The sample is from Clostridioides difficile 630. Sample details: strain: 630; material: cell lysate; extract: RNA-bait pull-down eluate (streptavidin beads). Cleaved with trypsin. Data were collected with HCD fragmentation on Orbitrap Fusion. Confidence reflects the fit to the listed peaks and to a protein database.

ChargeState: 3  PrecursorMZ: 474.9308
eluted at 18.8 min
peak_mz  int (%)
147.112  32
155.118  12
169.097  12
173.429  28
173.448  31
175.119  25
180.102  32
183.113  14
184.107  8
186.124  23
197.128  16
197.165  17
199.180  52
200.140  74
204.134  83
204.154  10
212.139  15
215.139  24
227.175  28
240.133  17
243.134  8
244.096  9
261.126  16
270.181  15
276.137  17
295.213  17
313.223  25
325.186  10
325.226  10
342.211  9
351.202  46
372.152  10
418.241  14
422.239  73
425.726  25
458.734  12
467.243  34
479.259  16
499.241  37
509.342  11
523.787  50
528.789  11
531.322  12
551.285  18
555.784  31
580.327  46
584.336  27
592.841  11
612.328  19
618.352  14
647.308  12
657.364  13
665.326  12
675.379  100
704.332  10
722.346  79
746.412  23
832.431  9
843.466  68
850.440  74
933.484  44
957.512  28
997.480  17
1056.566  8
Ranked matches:
* AKILM[+15.9949]KGNEAFGK (very strong)
Formula: C63H107N17O18S | Monoisotopic mass: 1421.7701 Da | Residues whose order the peaks leave open: A1-K2
What each peak is:
y1+ 147.112
y2+ 204.134
y3+ 351.202
y4+ 422.239
y5+ 551.285
y6+ 665.326
y7+ 722.346
y8+ 850.440
y8++ 425.726
y9+ 997.480
y9++ 499.241
y10++ 555.784
y11++ 612.328
b2+ 200.140
b3+ 313.223
y2-H2O+ 186.124
y6-H2O+ 647.308
y7-H2O+ 704.332
y8-H2O+ 832.431
y9-CH4SO+ 933.484
y9-CH4SO++ 467.243
y10-CH4SO++ 523.787
y11-CH4SO++ 580.327
b2-NH3+ 183.113
b3-H2O+ 295.213
b5-CH4SO+ 509.342
int IL-CO 199.180
int IL 227.175
int LM[+15.9949] 261.126
int M[+15.9949]K 276.137
int GNEA 372.152